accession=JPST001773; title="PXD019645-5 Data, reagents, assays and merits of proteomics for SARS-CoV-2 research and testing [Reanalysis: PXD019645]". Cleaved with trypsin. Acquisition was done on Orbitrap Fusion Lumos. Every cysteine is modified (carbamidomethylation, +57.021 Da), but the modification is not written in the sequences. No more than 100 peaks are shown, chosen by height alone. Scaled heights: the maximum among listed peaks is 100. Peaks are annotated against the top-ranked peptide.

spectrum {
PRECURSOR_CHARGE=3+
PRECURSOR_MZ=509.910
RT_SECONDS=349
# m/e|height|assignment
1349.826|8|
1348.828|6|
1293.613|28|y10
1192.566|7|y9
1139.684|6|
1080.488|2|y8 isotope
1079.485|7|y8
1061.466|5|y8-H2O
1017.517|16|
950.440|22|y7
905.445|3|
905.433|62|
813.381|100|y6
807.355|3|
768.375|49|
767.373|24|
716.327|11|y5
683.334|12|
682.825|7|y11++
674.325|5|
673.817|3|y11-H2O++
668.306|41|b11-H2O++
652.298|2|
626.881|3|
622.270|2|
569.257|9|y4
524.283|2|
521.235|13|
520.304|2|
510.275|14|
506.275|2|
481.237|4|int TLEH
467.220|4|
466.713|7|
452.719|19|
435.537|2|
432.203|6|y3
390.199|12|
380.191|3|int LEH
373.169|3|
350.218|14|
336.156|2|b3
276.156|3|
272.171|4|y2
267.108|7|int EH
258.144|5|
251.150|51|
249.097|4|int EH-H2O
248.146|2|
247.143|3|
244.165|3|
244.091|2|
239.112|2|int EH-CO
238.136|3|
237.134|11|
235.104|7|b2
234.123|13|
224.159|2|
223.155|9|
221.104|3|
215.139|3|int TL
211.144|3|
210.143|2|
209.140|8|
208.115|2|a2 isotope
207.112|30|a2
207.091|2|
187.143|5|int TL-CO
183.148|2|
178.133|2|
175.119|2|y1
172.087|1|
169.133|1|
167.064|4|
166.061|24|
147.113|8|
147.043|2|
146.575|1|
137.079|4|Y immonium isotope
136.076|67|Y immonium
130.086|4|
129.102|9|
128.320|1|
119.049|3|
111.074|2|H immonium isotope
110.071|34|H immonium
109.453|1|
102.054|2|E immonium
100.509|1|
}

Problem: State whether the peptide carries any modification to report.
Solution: Negative.

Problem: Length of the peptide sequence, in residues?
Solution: Residue count: 12.

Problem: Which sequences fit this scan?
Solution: YATLEHPFHCPR
Confidence in the match: high, 99%

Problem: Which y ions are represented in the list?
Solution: y1, y2, y3, y4, y5, y6, y7, y8, y9, y10 and y11.